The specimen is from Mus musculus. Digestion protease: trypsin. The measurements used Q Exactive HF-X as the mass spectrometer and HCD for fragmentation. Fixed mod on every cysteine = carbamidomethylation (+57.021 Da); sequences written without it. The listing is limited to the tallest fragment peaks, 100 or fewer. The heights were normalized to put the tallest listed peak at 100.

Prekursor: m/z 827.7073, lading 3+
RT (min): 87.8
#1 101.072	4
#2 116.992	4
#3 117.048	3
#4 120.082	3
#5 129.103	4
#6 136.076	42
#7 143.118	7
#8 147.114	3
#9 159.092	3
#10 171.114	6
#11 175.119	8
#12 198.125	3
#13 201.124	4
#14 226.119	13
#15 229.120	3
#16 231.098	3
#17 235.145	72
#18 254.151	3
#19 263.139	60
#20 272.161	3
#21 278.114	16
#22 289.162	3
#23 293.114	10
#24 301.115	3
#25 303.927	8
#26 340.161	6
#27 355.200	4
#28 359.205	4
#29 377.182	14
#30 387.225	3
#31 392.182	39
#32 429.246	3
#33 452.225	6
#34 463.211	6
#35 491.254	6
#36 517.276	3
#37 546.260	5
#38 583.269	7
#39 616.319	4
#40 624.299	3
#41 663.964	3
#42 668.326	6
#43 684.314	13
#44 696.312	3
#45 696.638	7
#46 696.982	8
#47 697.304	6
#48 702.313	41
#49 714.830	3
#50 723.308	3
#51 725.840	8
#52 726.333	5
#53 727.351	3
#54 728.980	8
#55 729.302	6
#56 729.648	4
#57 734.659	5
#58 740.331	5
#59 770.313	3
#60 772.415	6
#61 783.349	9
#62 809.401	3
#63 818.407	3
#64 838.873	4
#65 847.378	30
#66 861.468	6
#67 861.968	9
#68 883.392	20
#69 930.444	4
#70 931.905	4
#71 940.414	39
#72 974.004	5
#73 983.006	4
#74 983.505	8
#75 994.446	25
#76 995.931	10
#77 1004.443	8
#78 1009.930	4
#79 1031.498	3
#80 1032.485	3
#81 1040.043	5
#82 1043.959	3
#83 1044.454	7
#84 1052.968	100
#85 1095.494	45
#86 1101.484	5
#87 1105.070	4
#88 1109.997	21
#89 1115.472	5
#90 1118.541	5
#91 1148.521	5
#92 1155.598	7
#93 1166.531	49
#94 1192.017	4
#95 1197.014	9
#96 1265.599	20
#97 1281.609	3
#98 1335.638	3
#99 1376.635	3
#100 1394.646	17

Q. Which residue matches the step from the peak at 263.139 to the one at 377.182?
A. Observed difference: 114.043. Matching residue: asparagine (N). Residue mass: 114.043.

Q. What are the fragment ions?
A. [(175.119, "y1+ +R"), (546.260, "y8++"), (1335.638, "y10+ +MI"), (668.326, "y10++"), (725.840, "y11++ +D"), (783.349, "y12++ +D"), (883.392, "y14++ +AE"), (940.414, "y15++ +N"), (1004.443, "y16++ +Q"), (1052.968, "y17++ +P"), (702.313, "y17+++"), (1109.997, "y18++ +N"), (740.331, "y18+++"), (263.139, "b2+ +VY"), (377.182, "b3+ +N"), (838.873, "y13-H2O++"), (931.905, "y15-NH3++"), (995.931, "y16-NH3++"), (1043.959, "y17-H2O++"), (1044.454, "y17-NH3++"), (1101.484, "y18-NH3++"), (235.145, "a2+"), (198.125, "int. PQ-CO"), (226.119, "int. PQ"), (278.114, "int. YN"), (340.161, "int. NPQ"), (101.072, "imm. Q"), (136.076, "imm. Y")]

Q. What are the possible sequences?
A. VYNPQNAEDDMIEMEEERLR
How sure: 99%